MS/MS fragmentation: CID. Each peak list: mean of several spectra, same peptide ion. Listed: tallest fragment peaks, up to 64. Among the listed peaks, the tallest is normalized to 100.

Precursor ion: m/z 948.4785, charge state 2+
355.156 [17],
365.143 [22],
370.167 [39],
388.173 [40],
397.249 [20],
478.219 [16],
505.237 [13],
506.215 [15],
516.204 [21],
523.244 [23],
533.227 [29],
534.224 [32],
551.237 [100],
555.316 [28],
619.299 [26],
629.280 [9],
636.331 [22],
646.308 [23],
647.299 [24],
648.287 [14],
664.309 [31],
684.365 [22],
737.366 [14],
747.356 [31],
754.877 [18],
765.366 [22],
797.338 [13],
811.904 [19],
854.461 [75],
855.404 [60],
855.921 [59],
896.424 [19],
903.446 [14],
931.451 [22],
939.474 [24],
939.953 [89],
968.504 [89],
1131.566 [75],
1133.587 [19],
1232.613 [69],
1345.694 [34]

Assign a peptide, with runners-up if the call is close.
{"SVSNYLTYNGLEGTHIK": "99%"}

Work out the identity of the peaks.
b5 = 551.237 | precursor-NH3²⁺ = 939.953 | y9 = 968.504 | y8 = 854.461 | y10 = 1131.566 | y11 = 1232.613 | y15²⁺ = 855.404 | b4 = 388.173 | b4-H2O = 370.167 | y12 = 1345.694 | b7-H2O = 747.356 | b6 = 664.309 | b5-H2O = 533.227 | y5 = 555.316 | b6-NH3 = 647.299 | precursor-H2O²⁺ = 939.474 | a5 = 523.244 | b6-H2O = 646.308 | y6 = 684.365 | a6 = 636.331 | b7 = 765.366 | internal SNY = 365.143 | y3 = 397.249 | y16-NH3²⁺ = 896.424 | y14²⁺ = 811.904 | y13²⁺ = 754.877 | internal SNYL = 478.219 | a7 = 737.366

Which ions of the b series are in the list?
b4, b5, b6 and b7.